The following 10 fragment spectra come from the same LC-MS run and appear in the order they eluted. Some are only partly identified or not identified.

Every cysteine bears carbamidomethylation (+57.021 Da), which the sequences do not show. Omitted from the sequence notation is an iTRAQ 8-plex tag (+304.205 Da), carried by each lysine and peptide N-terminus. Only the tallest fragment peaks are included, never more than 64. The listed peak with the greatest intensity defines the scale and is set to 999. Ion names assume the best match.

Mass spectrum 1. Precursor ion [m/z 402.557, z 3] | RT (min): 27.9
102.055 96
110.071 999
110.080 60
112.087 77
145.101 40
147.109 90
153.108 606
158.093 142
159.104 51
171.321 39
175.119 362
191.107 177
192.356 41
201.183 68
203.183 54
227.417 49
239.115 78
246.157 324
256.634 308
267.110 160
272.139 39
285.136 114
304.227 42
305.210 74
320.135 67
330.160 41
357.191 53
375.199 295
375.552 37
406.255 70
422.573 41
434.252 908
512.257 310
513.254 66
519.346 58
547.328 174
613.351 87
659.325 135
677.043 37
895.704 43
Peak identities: 175.119 (y1 +R); 246.157 (y2 +A); 375.199 (y3 +E); 512.257 (y4 +H); 256.634 (y4^2+); 659.325 (y5 +F); 434.252 (b1 +E); 158.093 (y1-NH3); 357.191 (y3-H2O); 406.255 (a1); 519.346 (a2); 239.115 (int. HE-CO); 267.110 (int. HE); 285.136 (int. FH); 102.055 (imm E); 110.071 (imm H); 112.087 (imm R-NH3)
Leading candidate: ELFHEAR (0.99)
PTMs: only the fixed ones

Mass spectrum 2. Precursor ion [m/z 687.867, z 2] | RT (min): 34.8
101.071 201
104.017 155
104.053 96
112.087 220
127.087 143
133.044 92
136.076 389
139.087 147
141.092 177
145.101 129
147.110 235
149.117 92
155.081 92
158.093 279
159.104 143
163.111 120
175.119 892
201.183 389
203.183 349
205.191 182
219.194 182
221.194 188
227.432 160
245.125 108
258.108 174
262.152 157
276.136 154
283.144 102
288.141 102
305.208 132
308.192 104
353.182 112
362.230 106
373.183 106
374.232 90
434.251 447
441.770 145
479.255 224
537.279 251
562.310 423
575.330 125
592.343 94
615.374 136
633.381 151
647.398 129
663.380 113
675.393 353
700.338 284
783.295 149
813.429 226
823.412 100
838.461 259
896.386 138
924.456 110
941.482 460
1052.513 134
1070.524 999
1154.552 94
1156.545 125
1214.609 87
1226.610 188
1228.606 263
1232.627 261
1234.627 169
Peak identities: 175.119 (y1 +R); 262.152 (y2 +S); 537.279 (y4 +FQ); 700.338 (y5 +Y); 813.429 (y6 +L); 941.482 (y7 +Q); 434.251 (b1 +E); 562.310 (b2 +Q); 675.393 (b3 +L); 838.461 (b4 +Y); 158.093 (y1-NH3); 245.125 (y2-NH3); 373.183 (y3-NH3); 924.456 (y7-NH3); 647.398 (a3); 101.071 (imm Q); 112.087 (imm R-NH3); 136.076 (imm Y)
Leading candidate: EQLYFQSR (0.99)
PTMs: only the fixed ones

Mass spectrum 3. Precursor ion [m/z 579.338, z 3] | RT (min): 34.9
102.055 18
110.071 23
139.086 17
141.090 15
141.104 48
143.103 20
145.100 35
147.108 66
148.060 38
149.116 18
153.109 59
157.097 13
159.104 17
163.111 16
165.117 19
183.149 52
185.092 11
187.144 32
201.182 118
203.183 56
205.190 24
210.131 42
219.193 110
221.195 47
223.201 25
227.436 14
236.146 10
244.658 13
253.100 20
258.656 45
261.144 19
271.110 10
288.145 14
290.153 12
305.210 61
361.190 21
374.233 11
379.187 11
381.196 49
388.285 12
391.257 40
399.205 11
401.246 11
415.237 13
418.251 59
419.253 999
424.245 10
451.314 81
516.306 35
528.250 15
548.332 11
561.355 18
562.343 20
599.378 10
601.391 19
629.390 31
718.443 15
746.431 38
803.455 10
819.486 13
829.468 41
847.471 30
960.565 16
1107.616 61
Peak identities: 451.314 (y1 +K); 419.253 (b1 +N); 516.306 (b2 +P); 629.390 (b3 +L); 391.257 (a1); 601.391 (a3); 102.055 (imm E); 110.071 (imm H); 305.210 (tag ion)
Leading candidate: NPLAATHEFK (0.80)

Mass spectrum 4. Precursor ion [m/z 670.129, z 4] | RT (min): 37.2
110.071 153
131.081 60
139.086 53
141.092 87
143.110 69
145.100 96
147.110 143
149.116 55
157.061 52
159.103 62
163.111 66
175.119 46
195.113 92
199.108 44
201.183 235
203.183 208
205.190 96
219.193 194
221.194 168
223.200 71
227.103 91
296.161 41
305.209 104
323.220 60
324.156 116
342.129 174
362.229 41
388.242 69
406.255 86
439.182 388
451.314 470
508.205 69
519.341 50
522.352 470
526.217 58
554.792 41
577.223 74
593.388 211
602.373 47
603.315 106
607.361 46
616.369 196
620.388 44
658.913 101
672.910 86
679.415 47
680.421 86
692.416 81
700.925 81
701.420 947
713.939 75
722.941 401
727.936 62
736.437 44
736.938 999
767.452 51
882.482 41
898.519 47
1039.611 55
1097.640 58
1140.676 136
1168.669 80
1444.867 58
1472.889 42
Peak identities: 451.314 (y1 +K); 522.352 (y2 +A); 593.388 (y3 +A); 680.421 (y4 +S); 767.452 (y5 +S); 882.482 (y6 +D); 554.792 (y8^2+ +PE); 603.315 (y9^2+ +P); 406.255 (b1 +T); 519.341 (b2 +L); 620.388 (b3 +T); 616.369 (b9^2+); 672.910 (b10^2+ +I); 701.420 (b11^2+ +G); 1472.889 (b12 +A); 736.938 (b12^2+); 898.519 (b15^2+ +PPE); 602.373 (b3-H2O); 607.361 (b9-H2O^2+); 692.416 (b11-H2O^2+); 727.936 (b12-H2O^2+); 1444.867 (a12); 195.113 (int. PP); 199.108 (int. PE-CO); 227.103 (int. PE); 324.156 (int. PPE); 342.129 (int. PED); 439.182 (int. PPED); 305.209 (tag ion)
Leading candidate: TLTISRPASIGAPPEDSSAAK (0.99)
PTMs: only the fixed ones

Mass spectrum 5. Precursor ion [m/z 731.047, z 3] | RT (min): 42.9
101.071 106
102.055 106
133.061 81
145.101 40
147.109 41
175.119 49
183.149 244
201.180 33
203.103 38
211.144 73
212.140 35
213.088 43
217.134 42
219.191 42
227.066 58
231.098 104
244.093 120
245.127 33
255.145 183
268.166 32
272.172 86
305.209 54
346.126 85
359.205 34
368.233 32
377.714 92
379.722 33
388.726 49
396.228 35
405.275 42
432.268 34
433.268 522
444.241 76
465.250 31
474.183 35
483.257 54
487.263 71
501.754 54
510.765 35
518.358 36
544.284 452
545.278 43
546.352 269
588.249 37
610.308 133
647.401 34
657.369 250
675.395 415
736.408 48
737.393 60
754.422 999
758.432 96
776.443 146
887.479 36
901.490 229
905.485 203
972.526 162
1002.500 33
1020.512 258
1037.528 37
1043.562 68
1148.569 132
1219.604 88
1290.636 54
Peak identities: 175.119 (y1 +R); 272.172 (y2 +P); 359.205 (y3 +S); 487.263 (y5 +GA); 544.284 (y6 +G); 657.369 (y7 +L); 754.422 (y8 +P); 377.714 (y8^2+); 901.490 (y9 +F); 972.526 (y10 +A); 1043.562 (y11 +A); 433.268 (b1 +Q); 546.352 (b2 +L); 675.395 (b3 +E); 776.443 (b4 +T); 905.485 (b5 +E); 1020.512 (b6 +D); 1148.569 (b7 +Q); 1219.604 (b8 +A); 1290.636 (b9 +A); 255.145 (y2-NH3); 736.408 (y8-H2O); 737.393 (y8-NH3); 758.432 (b4-H2O); 887.479 (b5-H2O); 1002.500 (b6-H2O); 405.275 (a1); 518.358 (a2); 647.401 (a3); 183.149 (int. PL-CO); 203.103 (int. ET-CO); 211.144 (int. PL); 213.088 (int. ET-H2O); 217.134 (int. FP-CO); 231.098 (int. ET); 244.093 (int. DQ); 245.127 (int. FP); 268.166 (int. PLG); 346.126 (int. TED); 474.183 (int. TEDQ); 483.257 (int. PLGGAS); 101.071 (imm Q); 102.055 (imm E)
Leading candidate: QLETEDQAAFPLGGASPR (0.99)
PTMs: only the fixed ones

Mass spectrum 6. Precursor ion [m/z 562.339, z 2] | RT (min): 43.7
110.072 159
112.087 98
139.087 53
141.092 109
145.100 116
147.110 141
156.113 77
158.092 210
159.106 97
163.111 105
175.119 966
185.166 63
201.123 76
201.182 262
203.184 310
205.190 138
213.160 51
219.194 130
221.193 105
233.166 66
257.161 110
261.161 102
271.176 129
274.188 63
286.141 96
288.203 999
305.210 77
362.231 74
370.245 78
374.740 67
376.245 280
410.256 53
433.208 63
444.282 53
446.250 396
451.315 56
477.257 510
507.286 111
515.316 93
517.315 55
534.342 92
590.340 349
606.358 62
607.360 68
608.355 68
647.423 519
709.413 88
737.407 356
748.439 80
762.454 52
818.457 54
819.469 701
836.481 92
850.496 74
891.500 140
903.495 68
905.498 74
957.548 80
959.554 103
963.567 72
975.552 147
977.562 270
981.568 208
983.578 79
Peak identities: 175.119 (y1 +R); 274.188 (y2 +V); 534.342 (y4 +FL); 647.423 (y5 +I); 762.454 (y6 +D); 362.231 (b1 +G); 477.257 (b2 +D); 590.340 (b3 +I); 737.407 (b4 +F); 850.496 (b5 +L); 158.092 (y1-NH3); 257.161 (y2-NH3); 370.245 (y3-NH3); 517.315 (y4-NH3); 709.413 (a4); 112.087 (imm R-NH3); 305.210 (tag ion)
Leading candidate: GDIFLVR (0.99)
PTMs: only the fixed ones

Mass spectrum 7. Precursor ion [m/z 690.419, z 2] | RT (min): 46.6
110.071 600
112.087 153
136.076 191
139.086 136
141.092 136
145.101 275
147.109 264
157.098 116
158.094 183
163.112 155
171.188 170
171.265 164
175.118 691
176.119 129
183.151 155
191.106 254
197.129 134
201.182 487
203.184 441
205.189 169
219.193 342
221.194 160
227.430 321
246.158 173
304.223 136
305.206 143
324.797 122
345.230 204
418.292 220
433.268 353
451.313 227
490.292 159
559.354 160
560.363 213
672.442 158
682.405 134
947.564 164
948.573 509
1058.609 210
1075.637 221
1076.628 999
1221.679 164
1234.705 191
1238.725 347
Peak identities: 175.118 (y1 +R); 246.158 (y2 +A); 345.230 (y3 +V); 559.354 (y5 +TL); 672.442 (y6 +I); 947.564 (y9 +GAF); 433.268 (b1 +Q); 490.292 (b2 +G); 158.094 (y1-NH3); 112.087 (imm R-NH3)
Leading candidate: QGAFITLVAR (0.99)
PTMs: only the fixed ones

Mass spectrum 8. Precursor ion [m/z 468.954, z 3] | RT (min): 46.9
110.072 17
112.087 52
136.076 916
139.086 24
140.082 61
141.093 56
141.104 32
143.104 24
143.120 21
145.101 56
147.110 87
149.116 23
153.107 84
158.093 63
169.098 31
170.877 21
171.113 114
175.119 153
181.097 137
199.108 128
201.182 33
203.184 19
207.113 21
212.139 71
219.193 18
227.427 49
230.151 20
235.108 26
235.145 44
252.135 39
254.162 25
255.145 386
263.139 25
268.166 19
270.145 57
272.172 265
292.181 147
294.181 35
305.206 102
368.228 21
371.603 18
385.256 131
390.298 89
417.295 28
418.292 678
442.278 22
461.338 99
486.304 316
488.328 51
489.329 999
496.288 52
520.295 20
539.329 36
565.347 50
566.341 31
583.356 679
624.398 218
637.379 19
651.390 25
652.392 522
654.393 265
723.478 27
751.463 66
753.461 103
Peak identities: 175.119 (y1 +R); 272.172 (y2 +P); 385.256 (y3 +I); 486.304 (y4 +T); 583.356 (y5 +P); 292.181 (y5^2+); 654.393 (y6 +A); 753.461 (y7 +V); 418.292 (b1 +L); 489.329 (b2 +A); 652.392 (b3 +Y); 751.463 (b4 +V); 158.093 (y1-NH3); 254.162 (y2-H2O); 255.145 (y2-NH3); 368.228 (y3-NH3); 235.145 (y4-NH3^2+); 565.347 (y5-H2O); 390.298 (a1); 461.338 (a2); 624.398 (a3); 141.104 (int. AP-CO); 143.120 (int. VA-CO); 169.098 (int. AP); 171.113 (int. VA); 181.097 (int. PT-H2O); 199.108 (int. PT); 207.113 (int. AY-CO); 235.108 (int. AY); 252.135 (int. APT-H2O); 263.139 (int. YV); 268.166 (int. VAP); 270.145 (int. APT); 112.087 (imm R-NH3); 136.076 (imm Y)
Leading candidate: LAYVAPTIPR (0.99)
PTMs: only the fixed ones

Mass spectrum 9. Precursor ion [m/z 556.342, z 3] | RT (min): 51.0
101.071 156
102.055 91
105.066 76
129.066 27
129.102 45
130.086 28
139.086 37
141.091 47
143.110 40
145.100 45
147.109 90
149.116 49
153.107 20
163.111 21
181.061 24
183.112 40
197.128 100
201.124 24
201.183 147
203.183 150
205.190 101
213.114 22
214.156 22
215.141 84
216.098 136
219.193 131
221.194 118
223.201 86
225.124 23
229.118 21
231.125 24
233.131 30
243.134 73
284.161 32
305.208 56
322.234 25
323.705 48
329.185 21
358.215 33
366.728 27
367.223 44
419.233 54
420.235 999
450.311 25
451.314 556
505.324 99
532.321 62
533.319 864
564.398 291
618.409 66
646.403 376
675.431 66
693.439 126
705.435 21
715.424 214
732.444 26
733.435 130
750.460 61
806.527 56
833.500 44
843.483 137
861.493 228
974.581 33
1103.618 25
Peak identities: 451.314 (y1 +K); 564.398 (y2 +I); 693.439 (y3 +E); 806.527 (y4 +L); 420.235 (b1 +D); 533.319 (b2 +I); 646.403 (b3 +L); 733.435 (b4 +S); 861.493 (b5 +Q); 974.581 (b6 +L); 1103.618 (b7 +E); 675.431 (y3-H2O); 715.424 (b4-H2O); 843.483 (b5-H2O); 505.324 (a2); 618.409 (a3); 705.435 (a4); 833.500 (a5); 216.098 (int. SQ); 225.124 (int. LE-H2O); 243.134 (int. LE); 101.071 (imm Q); 102.055 (imm E); 305.208 (tag ion)
Leading candidate: DILSQLEIK (0.99)
PTMs: only the fixed ones

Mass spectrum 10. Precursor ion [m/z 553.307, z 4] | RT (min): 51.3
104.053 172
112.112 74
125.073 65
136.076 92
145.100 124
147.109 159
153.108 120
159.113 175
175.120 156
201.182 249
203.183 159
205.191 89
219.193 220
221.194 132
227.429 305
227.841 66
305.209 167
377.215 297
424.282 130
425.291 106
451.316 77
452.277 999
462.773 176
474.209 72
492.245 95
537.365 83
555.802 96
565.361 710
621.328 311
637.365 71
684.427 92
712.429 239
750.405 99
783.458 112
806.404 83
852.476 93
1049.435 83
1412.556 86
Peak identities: 175.120 (y1 +R); 377.215 (y3 +TT); 492.245 (y4 +D); 462.773 (y5^2+ +K); 555.802 (y7^2+ +AD); 621.328 (y8^2+ +M); 452.277 (b1 +F); 565.361 (b2 +L); 712.429 (b3 +F); 783.458 (b4 +A); 852.476 (b5-H2O); 424.282 (a1); 537.365 (a2); 684.427 (a3); 750.405 (int. MADK); 104.053 (imm M); 305.209 (tag ion)
Leading candidate: FLFASVMADKDTTR (0.99)
PTMs: only the fixed ones

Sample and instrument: Sample species: Capra hircus. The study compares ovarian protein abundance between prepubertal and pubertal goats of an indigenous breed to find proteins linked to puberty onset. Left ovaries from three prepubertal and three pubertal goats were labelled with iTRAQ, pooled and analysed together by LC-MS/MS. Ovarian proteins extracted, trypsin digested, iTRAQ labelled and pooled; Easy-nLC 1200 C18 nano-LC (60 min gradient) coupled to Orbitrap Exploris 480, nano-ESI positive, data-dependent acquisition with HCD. Recorded for this sample: strain: Anhui white goat; material: ovary; itraq mix: prepubertal and pubertal ovaries. Protease for the digest: trypsin.